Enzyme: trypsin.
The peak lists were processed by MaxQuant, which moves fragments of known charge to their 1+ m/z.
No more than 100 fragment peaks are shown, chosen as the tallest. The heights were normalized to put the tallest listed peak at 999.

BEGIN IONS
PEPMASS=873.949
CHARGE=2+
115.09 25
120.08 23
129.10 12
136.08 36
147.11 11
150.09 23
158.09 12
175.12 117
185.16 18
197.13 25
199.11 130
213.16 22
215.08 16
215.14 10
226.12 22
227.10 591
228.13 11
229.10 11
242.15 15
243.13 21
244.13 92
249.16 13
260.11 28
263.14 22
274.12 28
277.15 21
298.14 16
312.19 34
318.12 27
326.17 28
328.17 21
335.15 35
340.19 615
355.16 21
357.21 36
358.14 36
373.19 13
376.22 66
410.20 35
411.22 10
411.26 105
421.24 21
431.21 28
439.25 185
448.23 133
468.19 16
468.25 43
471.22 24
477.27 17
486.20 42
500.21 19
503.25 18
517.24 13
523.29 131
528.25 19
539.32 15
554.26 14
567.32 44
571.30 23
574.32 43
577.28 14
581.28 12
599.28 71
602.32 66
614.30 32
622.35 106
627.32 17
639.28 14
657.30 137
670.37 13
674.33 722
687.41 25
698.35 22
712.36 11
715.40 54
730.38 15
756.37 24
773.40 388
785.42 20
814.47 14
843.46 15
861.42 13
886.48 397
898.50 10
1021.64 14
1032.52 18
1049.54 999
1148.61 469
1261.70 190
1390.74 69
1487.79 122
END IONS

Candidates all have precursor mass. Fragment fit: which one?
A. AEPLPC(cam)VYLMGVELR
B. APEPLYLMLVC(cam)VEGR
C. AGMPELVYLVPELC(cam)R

Best fit: C
Looking at matched b and y ions, we get 3 for A, 2 for B and 17 for C.

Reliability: 0.99
Ion assignments: immonium Y at 136.08, y1-NH3+ at 158.09, y1+ at 175.12, int. LV-CO at 185.16, int. VP at 197.13, int. PE-CO at 199.11, int. LV at 213.16, int. EL-CO at 215.14, int. PE at 227.10, int. MP at 229.10, int. EL at 243.13, int. YL-CO at 249.16, b3+ at 260.11, int. VY at 263.14, int. YL at 277.15, y2-NH3+ at 318.12, int. VPE at 326.17, y2+ at 335.15, int. PEL at 340.19, int. MPE at 358.14, int. LVY at 376.22, y3-NH3+ at 431.21, int. PELV at 439.25, y3+ at 448.23, b5-H2O+ at 468.19, int. MPEL at 471.22, b5+ at 486.20, int. PELC(cam) at 500.21, y4+ at 577.28, b6-H2O+ at 581.28, b6+ at 599.28, int. PELVY at 602.32, y5-NH3+ at 657.30, y5+ at 674.33, b7+ at 698.35, int. PELVYL at 715.40, y6-NH3+ at 756.37, y6+ at 773.40, b8+ at 861.42, y7+ at 886.48, y8-NH3+ at 1032.52, y8+ at 1049.54, y9+ at 1148.61, y10+ at 1261.70, y11+ at 1390.74, y12+ at 1487.79